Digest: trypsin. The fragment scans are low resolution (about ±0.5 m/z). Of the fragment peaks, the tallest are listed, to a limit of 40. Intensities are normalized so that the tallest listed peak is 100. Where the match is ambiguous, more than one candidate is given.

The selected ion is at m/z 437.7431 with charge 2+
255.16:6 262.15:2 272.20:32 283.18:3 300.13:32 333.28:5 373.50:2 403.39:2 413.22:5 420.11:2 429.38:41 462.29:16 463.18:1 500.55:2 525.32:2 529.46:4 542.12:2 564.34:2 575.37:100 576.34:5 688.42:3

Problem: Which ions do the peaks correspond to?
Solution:
y2	262.15
y3	333.28
y4	462.29
y5	575.37
y6	688.42
b2	300.13
b3	413.22
b2-NH3	283.18
a2	272.20
y4 iso1	463.18
y5 iso1	576.34

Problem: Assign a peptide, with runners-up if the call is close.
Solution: WIIEASR
Probability correct: 0.99

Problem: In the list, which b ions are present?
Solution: b2 and b3.

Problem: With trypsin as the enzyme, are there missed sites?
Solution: The peptide contains none.

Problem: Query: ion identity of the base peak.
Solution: The signal at m/z 575.37 corresponds to y5, namely the last 5 residues (IEASR), charge 1+.

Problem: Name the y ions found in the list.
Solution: y2, y3, y4, y5 and y6.